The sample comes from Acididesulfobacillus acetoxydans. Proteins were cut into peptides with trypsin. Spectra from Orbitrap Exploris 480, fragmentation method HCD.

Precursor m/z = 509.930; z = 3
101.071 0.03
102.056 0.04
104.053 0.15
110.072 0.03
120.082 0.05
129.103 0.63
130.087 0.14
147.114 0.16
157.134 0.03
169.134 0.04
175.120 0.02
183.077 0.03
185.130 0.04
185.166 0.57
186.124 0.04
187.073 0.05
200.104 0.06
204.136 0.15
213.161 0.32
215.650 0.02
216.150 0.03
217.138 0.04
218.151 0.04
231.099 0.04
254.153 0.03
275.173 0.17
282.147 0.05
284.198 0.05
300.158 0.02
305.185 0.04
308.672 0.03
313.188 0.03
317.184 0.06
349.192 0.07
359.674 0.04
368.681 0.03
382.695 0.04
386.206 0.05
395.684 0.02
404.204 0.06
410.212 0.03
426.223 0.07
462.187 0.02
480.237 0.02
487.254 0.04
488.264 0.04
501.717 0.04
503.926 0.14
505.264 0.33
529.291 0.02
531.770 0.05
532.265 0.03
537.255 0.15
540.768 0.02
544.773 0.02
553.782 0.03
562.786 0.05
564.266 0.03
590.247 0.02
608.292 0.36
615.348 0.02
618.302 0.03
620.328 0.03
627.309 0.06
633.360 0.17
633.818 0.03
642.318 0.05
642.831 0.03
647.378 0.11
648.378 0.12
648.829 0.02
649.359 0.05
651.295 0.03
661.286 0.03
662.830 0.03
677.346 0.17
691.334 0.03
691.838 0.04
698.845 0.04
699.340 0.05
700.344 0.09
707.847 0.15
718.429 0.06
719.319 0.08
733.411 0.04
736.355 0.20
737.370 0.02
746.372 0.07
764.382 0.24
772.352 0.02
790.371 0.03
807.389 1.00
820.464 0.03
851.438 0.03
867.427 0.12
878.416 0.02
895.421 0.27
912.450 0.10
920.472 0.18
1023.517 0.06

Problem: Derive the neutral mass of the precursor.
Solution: Neutral mass = 3 × (m/z − 1.00728) = 1526.768 Da.

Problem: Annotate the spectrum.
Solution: 147.114 is y1 +K, 204.136 is y2 +G, 275.173 is y3 +A, 505.264 is y5 +TE, 633.360 is y6 +K, 317.184 is y6²⁺, 851.438 is y8 +SM, 426.223 is y8²⁺, 707.847 is y12²⁺, 677.346 is b5, 764.382 is b6 +S, 382.695 is b6²⁺, 895.421 is b7 +M, 1023.517 is b8 +K, 562.786 is b9²⁺ +T, 627.309 is b10²⁺ +E, 662.830 is b11²⁺ +A, 691.334 is b12²⁺ +G, 129.103 is y1-H2O, 130.087 is y1-NH3, 186.124 is y2-H2O, 386.206 is y4-H2O, 487.254 is y5-H2O, 615.348 is y6-H2O, 308.672 is y6-NH3²⁺, 633.818 is y11-NH3²⁺, 698.845 is y12-H2O²⁺, 699.340 is y12-NH3²⁺, 746.372 is b6-H2O, 553.782 is b9-H2O²⁺, 618.302 is b10-H2O²⁺, 217.138 is a2, 867.427 is a7, 503.926 is parent-H2O³⁺, 564.266 is int(MRFE), 102.056 is imm. E, 104.053 is imm. M, 120.082 is imm. F, 691.838 is b12²⁺ M+1

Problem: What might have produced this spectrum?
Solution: LMRFESMKTEAGK
Estimated probability: 0.99
Likely also present: VLAQAGMMAK/2 at m/z 510.27, with 213.161 is b2, 218.151 is y2, 284.198 is b3, 349.192 is y3, 480.237 is y4, 537.255 is y5, 608.292 is y6, 736.355 is y7, 807.389 is y8, 920.472 is y9